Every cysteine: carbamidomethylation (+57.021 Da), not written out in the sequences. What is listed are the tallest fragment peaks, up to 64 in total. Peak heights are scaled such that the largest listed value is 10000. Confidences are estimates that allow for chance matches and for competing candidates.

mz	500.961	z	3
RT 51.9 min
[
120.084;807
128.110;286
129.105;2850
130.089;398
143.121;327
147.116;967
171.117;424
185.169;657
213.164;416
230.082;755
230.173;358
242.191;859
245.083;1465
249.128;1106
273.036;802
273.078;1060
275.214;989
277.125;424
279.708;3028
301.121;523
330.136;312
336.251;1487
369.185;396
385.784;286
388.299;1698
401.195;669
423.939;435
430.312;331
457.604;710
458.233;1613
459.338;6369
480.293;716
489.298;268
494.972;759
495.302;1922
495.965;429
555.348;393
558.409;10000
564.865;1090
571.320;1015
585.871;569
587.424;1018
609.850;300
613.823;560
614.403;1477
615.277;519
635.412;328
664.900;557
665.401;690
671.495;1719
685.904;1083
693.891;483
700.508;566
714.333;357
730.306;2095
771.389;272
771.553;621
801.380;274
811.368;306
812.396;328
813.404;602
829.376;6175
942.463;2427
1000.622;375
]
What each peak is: y3 +LKK at 388.299, y7^2 at 385.784, y9 +DD at 1000.622, b7-18 at 812.396
Top candidate: LCVKDDVIVALKK [0.60]

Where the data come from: The analysed material came from Homo sapiens. The peptides result from digestion with trypsin. Fragmentation was done with HCD.